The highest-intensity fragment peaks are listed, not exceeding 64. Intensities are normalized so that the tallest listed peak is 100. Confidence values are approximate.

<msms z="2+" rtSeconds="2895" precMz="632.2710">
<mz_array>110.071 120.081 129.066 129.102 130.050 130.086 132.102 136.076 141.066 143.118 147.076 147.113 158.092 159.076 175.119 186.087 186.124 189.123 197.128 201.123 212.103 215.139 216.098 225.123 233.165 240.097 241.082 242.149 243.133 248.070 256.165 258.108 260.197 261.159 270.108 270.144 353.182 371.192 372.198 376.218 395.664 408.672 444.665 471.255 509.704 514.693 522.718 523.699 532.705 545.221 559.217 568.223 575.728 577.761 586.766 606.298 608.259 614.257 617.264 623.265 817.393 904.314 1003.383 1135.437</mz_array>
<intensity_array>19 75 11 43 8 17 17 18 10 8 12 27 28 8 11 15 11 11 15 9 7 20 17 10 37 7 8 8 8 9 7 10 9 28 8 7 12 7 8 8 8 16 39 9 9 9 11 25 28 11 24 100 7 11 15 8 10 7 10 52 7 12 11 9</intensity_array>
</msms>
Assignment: LFVSGAC(cam)DASAK with a calcium ion in place of two protons (+37.947 Da); the site is not settled (0.40)
Measured neutral mass: 1262.527 Da
Peak identities: 120.08 immonium F, 129.10 y1-18, 130.09 y1-17, 147.11 y1, 201.12 y2-17, 216.10 int. SGA, 233.17 a2, 261.16 b2, 376.22 y4, 575.73 y11^2, 623.27 p-18^2, 904.31 y9, 1003.38 y10

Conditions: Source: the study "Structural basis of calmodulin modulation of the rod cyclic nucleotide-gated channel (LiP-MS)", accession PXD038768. The sample was prepared from Bos taurus. The sample: material: rod outer segment membranes. Digestion was done with trypsin. Measured on Orbitrap Exploris 480 (HCD).